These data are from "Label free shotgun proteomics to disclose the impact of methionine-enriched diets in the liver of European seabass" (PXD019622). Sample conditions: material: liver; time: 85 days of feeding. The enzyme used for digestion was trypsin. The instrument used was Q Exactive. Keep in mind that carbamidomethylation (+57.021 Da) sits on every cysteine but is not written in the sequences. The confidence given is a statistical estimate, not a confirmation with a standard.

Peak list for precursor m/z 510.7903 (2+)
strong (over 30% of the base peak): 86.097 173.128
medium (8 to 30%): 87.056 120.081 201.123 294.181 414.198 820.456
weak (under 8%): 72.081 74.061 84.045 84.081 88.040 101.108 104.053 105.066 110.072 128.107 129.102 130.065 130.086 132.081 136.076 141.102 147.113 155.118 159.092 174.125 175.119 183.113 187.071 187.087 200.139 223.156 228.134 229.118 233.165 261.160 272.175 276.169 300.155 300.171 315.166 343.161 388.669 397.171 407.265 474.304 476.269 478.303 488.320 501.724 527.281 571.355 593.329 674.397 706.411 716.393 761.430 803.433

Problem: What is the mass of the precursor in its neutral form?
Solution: By the relation M = (m/z − 1.00728) × 2, M is 1019.566 Da.

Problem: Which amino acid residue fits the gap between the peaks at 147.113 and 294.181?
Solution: Taking the difference yields 147.068, in agreement with phenylalanine (F), residue mass 147.068.

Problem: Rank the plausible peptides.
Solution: SINIDALFK - 99%

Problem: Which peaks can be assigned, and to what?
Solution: 84.081 Imm-K-NH3; 86.097 Imm-L/I; 87.056 Imm-N; 88.040 Imm-D; 101.108 Imm-K; 120.081 Imm-F; 129.102 y(1)-H2O; 130.086 y(1)-NH3; 147.113 y(1); 173.128 a(2); 183.113 b(2)-H2O; 187.071 internal-DA; 200.139 internal-IN-CO; 201.123 b(2); 228.134 internal-IN; 229.118 internal-ID; 233.165 internal-LF-CO; 261.160 internal-LF; 276.169 y(2)-H2O; 294.181 y(2); 300.155 internal-IDA; 315.166 b(3); 343.161 internal-NID; 407.265 y(3); 414.198 internal-NIDA; 478.303 y(4); 593.329 y(5); 706.411 y(6); 803.433 y(7)-NH3; 820.456 y(7)

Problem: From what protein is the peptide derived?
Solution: Transmembrane BAX inhibitor motif-containing protein 6 (tegt, A0A8C4IIU1), residues 7 to 15.

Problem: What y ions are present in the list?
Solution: y1, y2, y3, y4, y5, y6 and y7.

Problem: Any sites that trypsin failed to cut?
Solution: No.